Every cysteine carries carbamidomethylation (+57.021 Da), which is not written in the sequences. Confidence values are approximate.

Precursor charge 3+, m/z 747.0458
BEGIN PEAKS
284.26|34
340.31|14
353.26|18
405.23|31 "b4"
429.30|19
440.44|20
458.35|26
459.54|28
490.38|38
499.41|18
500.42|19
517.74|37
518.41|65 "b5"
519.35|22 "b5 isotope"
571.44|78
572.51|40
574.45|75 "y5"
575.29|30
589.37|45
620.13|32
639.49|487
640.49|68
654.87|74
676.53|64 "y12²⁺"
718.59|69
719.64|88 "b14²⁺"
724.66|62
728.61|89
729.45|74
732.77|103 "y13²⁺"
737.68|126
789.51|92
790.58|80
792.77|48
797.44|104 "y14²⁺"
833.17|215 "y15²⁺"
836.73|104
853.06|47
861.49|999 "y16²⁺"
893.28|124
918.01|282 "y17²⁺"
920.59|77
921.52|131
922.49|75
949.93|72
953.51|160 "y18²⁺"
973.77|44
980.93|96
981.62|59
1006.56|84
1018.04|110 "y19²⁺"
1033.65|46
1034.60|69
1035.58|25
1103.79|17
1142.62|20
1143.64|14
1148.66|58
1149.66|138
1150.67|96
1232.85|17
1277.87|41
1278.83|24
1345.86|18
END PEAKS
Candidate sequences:
* GFEALGAEIHLENGNIYANAK(+8) [secure, 99%]
Molecular formula: C93[13C]6H151N25[15N]2O32; Error: -0.2 ppm; Share of listed intensity explained: 42%; Cleavages seen: 10 of 20; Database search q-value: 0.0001; Measured neutral mass: 2238.116 Da; Residues whose order the peaks leave open: G1-F2, H10-G14, N15-I16, Y17-K21

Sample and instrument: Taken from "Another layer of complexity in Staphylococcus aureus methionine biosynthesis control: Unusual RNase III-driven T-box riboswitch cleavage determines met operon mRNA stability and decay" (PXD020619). The sample comes from Staphylococcus aureus subsp. aureus str. Newman. The sample: strain: Newman; material: cells; medium: chemically defined medium without methionine; treatment: methionine addition after methionine deprivation; dose: 10 mM methionine. The peptides come from proteins digested with trypsin. Fragments were measured at unit resolution, so match them within 0.5 m/z.